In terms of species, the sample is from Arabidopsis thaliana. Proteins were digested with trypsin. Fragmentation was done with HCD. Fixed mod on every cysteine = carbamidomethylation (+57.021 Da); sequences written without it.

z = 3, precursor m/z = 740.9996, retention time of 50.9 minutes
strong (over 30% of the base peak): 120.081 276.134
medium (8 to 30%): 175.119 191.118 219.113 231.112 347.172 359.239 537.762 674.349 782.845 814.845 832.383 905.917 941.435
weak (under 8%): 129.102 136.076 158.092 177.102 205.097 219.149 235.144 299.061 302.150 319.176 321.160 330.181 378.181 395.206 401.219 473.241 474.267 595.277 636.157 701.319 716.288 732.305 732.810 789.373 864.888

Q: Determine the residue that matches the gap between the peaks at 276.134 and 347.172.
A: The step is 71.038; alanine (A) has residue mass 71.037 and matches it.

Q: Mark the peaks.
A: [(120.08, "F immonium"), (136.08, "Y immonium"), (158.09, "y1-NH3+"), (175.12, "y1+"), (177.10, "internal GF-CO"), (191.12, "internal FA-CO"), (205.10, "internal GF"), (219.11, "internal FA"), (276.13, "b3+"), (319.18, "a4+"), (347.17, "b4+"), (359.24, "y3+"), (473.24, "y8++"), (474.27, "y4+"), (537.76, "y9++"), (595.28, "y10++"), (674.35, "y6+"), (782.85, "y13-CH4SO++"), (789.37, "y7+"), (814.85, "y13++")]

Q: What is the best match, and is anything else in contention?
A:
1. AGFAFVYM(+15.99)EDERDAEDAIR	confident

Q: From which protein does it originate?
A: Serine/arginine-rich splicing factor RS40 (RS40, P92965), residues 35 to 53 (other genes whose proteins hold it: 5).

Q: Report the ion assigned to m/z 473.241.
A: The peak at m/z 473.241 is y8++: the last 8 residues (RDAEDAIR), charge 2+.

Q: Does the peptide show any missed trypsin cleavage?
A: After R12; 1 in total.

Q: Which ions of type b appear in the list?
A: b3 and b4.